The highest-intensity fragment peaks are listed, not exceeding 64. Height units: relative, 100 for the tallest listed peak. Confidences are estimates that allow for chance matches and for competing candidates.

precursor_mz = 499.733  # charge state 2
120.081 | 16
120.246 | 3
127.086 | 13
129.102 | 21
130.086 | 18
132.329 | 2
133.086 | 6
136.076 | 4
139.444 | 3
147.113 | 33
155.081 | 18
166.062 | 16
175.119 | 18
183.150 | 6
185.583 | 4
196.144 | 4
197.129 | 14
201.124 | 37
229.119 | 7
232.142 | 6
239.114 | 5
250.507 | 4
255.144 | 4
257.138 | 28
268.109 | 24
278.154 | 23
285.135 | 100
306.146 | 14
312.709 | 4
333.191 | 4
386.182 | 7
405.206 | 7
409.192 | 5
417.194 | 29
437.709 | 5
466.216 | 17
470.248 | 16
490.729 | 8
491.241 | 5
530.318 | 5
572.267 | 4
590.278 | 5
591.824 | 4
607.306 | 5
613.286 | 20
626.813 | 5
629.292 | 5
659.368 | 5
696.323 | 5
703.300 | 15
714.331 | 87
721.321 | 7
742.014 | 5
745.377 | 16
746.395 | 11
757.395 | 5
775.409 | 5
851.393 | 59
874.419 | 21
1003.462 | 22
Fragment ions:
- imm(F), 120.081
- y1-H2O, 129.102
- y1-NH3, 130.086
- y1, 147.113
- internal HT, 239.114
- a2, 257.138
- y2, 278.154
- b2, 285.135
- internal TFG, 306.146
- b3, 386.182
- y3, 409.192
- y7-H2O 2+, 417.194
- y4, 466.216
- precursor-H2O 2+, 490.729
- b5-H2O, 572.267
- b5, 590.278
- y5, 613.286
- y6-H2O, 696.323
- b6-H2O, 703.300
- y6, 714.331
- b6, 721.321
- y7, 851.393
Candidate: FHTFGMMK, 0.99
Modifications: none | Elemental formula: C46H67N11O10S2 | Protein: Upstream activation factor subunit spp27 isoform X2 (LOC113495401, A0A7E5VNJ3) | Residues: 194-201 | Stretches of unproven order: none

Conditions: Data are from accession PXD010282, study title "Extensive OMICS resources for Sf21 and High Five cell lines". The study's record names Spodoptera frugiperda and Trichoplusia ni. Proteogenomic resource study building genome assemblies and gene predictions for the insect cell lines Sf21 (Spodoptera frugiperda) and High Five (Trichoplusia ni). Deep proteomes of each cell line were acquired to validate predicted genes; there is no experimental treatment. Conditions of this sample: strain: High Five; material: cells; extract: tryptic peptides, high pH reversed-phase prefractionated; method: MaxQuant Andromeda peak list, HCD FTMS. Protease used: trypsin. Fragment m/z values are singly charged equivalents where a charge could be assigned, and as recorded otherwise.